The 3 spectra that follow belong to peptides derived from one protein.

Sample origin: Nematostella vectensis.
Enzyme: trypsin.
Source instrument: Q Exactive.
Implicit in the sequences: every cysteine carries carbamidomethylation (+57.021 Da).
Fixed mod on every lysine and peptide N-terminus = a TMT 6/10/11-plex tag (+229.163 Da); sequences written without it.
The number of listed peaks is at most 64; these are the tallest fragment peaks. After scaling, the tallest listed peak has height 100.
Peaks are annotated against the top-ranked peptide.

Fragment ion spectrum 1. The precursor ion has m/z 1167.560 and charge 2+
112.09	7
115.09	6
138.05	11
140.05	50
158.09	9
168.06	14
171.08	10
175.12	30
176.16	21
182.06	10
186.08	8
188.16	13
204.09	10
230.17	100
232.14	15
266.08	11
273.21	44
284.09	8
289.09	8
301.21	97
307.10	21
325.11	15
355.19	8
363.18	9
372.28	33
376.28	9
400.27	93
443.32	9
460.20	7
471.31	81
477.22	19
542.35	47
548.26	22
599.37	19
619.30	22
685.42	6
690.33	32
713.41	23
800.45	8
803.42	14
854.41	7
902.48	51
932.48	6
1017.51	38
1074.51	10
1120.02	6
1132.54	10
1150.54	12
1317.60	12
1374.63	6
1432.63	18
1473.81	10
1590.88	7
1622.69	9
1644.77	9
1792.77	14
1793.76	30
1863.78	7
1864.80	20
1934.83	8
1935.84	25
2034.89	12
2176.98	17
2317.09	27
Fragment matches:
y1: 175.12
y2: 232.14
y3: 363.18
y4: 477.22
y5: 548.26
y6: 619.30
y7: 690.33
y8: 803.42
y9: 902.48
y10: 1017.51
y11: 1132.54
y13: 1374.63
y17: 1792.77
y19: 1934.83
b1: 301.21
b2: 400.27
b3: 471.31
b4: 542.35
b5: 599.37
b6: 713.41
b7: 800.45
b9: 1074.51
b11: 1317.60
b12: 1432.63
b14: 1644.77
y1-NH3: 158.09
y4-NH3: 460.20
a1: 273.21
a2: 372.28
a3: 443.32
a6: 685.42
imm. R-NH3: 112.09
intact tag: 230.17
Candidate: AVAAGNSCNQDDVIAAANMGR
Conf.: 99%

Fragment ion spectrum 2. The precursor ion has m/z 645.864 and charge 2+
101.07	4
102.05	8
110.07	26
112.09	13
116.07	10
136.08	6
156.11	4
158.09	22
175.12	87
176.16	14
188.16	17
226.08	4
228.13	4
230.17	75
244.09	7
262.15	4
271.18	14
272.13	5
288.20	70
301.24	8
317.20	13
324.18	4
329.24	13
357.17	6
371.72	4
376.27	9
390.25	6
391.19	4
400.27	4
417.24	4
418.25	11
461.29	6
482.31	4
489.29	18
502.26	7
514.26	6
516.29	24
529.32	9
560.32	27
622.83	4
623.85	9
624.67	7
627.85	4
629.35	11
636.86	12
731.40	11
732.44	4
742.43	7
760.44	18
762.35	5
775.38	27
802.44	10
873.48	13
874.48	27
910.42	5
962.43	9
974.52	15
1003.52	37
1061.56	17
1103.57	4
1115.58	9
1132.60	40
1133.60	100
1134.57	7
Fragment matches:
y1: 175.12
y2: 288.20
y3: 417.24
y6: 731.40
y7: 802.44
y8: 873.48
y9: 974.52
b1: 317.20
b2: 418.25
b3: 489.29
b4: 560.32
b6: 760.44
b7: 874.48
b8: 1003.52
y1-NH3: 158.09
y2-NH3: 271.18
y4-NH3: 514.26
b5-H2O: 629.35
b6-H2O: 742.43
a2: 390.25
a3: 461.29
a6: 732.44
precursor-H2O(2+): 636.86
internal NE-H2O: 226.08
internal LN: 228.13
internal NE: 244.09
internal LNE: 357.17
imm. E: 102.05
imm. R-NH3: 112.09
intact tag: 230.17
Candidate: STAASLNELR
Conf.: 99%

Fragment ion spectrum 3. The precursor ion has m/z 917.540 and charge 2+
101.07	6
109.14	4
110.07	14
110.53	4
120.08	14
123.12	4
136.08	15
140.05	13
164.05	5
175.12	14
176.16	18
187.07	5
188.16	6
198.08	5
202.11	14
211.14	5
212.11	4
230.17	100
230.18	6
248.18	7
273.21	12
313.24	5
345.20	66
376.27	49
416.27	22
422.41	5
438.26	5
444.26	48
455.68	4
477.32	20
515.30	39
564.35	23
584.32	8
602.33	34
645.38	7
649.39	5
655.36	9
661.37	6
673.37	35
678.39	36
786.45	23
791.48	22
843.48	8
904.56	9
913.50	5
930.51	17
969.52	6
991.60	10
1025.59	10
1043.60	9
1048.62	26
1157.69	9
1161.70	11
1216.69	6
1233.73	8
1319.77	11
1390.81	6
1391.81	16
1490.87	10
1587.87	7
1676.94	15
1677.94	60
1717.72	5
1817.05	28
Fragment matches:
y1: 376.27
y2: 477.32
y3: 564.35
y4: 678.39
y5: 791.48
y6: 904.56
y7: 991.60
y8: 1048.62
y9: 1161.70
y11: 1319.77
y12: 1390.81
b1: 345.20
b2: 444.26
b3: 515.30
b4: 602.33
b5: 673.37
b6: 786.45
b7: 843.48
b8: 930.51
b9: 1043.60
y4-NH3: 661.37
b4-H2O: 584.32
b5-H2O: 655.36
b9-H2O: 1025.59
a2: 416.27
a5: 645.38
intact tag: 230.17
Candidate: DVASALGSLINSTK
Conf.: 99%

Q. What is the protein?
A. Talin (NEMVEDRAFT_v1g159935, A7RL15).